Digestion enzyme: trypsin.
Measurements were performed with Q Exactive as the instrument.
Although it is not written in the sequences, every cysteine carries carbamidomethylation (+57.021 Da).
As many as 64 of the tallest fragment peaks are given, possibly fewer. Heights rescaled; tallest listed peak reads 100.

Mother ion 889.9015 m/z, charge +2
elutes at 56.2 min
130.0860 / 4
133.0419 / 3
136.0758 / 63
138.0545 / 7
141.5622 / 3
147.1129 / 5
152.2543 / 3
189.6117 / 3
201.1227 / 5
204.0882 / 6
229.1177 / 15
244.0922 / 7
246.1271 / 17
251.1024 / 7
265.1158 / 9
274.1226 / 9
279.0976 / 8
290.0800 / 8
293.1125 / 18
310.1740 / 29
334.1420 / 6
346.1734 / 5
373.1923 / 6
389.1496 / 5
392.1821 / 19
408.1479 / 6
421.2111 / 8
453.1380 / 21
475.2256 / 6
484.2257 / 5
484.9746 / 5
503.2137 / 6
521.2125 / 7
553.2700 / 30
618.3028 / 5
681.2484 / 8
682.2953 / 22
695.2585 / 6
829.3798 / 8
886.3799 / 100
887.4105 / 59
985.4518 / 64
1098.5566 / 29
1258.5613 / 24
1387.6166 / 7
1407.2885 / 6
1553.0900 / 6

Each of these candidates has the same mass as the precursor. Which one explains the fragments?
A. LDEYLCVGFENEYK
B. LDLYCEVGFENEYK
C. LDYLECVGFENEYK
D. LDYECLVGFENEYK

Answer: D
b and y ions matched in the spectrum: 9 for A, 8 for B, 10 for C and 13 for D.

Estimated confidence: secure
Labelled peaks:
ion	m/z
y7	886.3799
y8	985.4518
immonium Y	136.0758
y4	553.2700
y2	310.1740
y9	1098.5566
y10	1258.5613
y5	682.2953
b3	392.1821
int YE	293.1125
int CL-CO	246.1271
b2	229.1177
int YE-CO	265.1158
int CL	274.1226
y3-H2O	421.2111
y6	829.3798
int EC	290.0800
int DY	279.0976
b5	681.2484
int EN	244.0922
int DY-CO	251.1024
y11	1387.6166
int CLV	373.1923
b4-H2O	503.2137
y1	147.1129
y8-H2O++	484.2257
a2	201.1227
y1-NH3	130.0860
immonium C(cam)	133.0419